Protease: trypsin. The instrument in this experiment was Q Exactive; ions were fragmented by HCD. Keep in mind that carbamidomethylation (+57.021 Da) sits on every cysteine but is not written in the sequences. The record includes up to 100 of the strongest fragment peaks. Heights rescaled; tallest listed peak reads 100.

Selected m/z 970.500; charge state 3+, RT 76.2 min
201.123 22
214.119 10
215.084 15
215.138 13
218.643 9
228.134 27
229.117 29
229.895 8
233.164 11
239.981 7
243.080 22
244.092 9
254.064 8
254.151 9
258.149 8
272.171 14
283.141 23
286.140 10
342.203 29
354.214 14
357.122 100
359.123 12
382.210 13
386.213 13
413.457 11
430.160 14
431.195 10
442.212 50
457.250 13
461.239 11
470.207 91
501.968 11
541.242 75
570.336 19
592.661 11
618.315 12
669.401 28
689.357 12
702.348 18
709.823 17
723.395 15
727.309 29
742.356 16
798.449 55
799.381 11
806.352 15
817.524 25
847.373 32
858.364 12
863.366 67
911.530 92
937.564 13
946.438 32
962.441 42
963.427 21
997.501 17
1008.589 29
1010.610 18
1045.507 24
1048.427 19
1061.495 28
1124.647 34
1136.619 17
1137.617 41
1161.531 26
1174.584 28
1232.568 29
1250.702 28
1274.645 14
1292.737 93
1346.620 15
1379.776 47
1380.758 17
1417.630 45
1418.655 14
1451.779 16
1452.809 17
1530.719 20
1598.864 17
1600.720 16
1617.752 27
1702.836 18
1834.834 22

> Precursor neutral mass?
2908.478 Da, found by subtracting 1.00728 from the m/z and multiplying the difference by 3.

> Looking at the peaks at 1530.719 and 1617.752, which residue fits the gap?
The residue matching the gap of 87.033 is serine (S), residue mass 87.032.

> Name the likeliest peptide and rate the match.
{"YNEDIHEFIANALSPANVIEVLANPR": "99%"}

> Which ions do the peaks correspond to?
272.171  y2
283.141  internal PAN
342.203  internal VIE
382.210  internal PANV
386.213  y3
457.250  y4
461.239  internal EFIA
570.336  y5
669.401  y6
798.449  y7
911.530  y8
1010.610  y9
1048.427  b8
1124.647  y10
1161.531  b9
1232.568  b10
1292.737  y12
1346.620  b11
1379.776  y13
1417.630  b12
1530.719  b13
1600.720  b14-NH3
1617.752  b14